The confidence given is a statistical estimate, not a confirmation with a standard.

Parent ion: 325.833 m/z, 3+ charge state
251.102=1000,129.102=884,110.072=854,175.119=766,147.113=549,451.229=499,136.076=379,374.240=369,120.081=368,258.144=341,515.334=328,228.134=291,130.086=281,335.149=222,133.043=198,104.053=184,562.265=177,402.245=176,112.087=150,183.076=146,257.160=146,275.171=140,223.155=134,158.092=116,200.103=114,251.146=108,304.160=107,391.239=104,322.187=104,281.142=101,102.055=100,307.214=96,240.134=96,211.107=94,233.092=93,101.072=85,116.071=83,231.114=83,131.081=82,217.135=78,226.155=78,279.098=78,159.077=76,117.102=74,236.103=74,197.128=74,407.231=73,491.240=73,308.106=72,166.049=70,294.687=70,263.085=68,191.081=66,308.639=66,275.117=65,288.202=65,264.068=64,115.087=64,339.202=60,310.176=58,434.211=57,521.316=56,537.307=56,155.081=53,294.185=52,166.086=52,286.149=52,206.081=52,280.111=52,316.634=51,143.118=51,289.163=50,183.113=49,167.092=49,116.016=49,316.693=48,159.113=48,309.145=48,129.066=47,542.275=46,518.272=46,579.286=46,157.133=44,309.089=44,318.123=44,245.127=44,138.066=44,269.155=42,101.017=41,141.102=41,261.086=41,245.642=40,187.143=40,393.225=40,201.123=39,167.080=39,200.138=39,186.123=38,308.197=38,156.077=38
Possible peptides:
#1 KPVC[+57.0215]GVC[+57.0215]R (prob. 0.90)
Modified residues: carbamidomethylation on C4 and carbamidomethylation on C7
Chemical formula: C39H70N14O11S2
Bonds covered: 5 of 7
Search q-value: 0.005
Protein: E3 ubiquitin-protein ligase RNF114 (RNF114, Q9Y508)
Location: 61-68
Residues whose order the peaks leave open: K1-P2, V3-C4
Matched peaks: 112.087 Imm-R-NH3, 133.043 Imm-C(cam), 158.092 y1-NH3+, 175.119 y1+, 226.155 b2+, 307.214 b3-H2O+, 308.197 b3-NH3+, 318.123 y2-NH3+, 335.149 y2+, 434.211 y3+, 491.240 y4+, 542.275 b5+

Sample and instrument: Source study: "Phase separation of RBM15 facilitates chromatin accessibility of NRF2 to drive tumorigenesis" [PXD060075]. This sample is of Homo sapiens origin. Sample conditions: extract: immunoprecipitate, in-gel digest. Proteins were digested with trypsin. Peptides were fragmented with HCD and the spectra were recorded on Q Exactive.